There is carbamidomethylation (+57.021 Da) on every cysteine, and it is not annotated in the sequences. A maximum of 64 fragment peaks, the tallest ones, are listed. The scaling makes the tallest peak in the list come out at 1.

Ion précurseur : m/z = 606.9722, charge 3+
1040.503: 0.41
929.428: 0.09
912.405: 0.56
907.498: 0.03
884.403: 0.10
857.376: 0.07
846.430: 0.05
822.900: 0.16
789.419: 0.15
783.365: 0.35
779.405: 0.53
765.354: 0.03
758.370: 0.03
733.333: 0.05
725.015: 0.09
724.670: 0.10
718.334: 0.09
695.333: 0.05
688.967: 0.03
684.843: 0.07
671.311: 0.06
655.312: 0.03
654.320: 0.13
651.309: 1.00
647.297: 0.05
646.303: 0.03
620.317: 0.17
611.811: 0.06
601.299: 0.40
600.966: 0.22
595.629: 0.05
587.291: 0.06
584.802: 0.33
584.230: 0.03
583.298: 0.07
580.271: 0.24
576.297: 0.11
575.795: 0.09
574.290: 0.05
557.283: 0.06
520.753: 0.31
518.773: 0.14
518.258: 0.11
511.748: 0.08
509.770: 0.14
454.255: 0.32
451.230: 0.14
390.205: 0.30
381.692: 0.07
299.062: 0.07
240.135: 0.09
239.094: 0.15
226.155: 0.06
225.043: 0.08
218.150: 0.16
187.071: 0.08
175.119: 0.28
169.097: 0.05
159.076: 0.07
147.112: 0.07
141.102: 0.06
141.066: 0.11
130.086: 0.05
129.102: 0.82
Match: (pyro)-QKREEEEKKAEFER
How sure: 0.99
Competing matches: nothing close
Mods: cyclisation to pyroglutamate on the N-terminus; Error: +2.2 ppm; Intensity explained: 68%; Cleavages seen: 10 of 13
Assigned peaks: y1 = 175.119, b2 = 240.135, y6-NH3++ = 381.692, y6++ = 390.205, y3 = 451.230, y7++ = 454.255, y8-H2O++ = 509.770, b8-H2O++ = 511.748, y8++ = 518.773, b8++ = 520.753, y9-H2O++ = 574.290, b9-H2O++ = 575.795, b9-H2O++ isotope = 576.297, y4 = 580.271, y9++ = 583.298, b9++ = 584.802, precursor-H2O+++ = 600.966, precursor-NH3+++ = 601.299, b10-NH3++ = 611.811, b10++ = 620.317, y5 = 651.309, b5 = 654.320, b11++ = 684.843, b12++ = 758.370, b6-H2O = 765.354, y6 = 779.405, b6 = 783.365, b13++ = 822.900, y7 = 907.498, b7 = 912.405, b8 = 1040.503

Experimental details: The sample originates from Homo sapiens. The sample: strain: HEK293T; material: cells. The protease used was trypsin. Ions fragmented via HCD.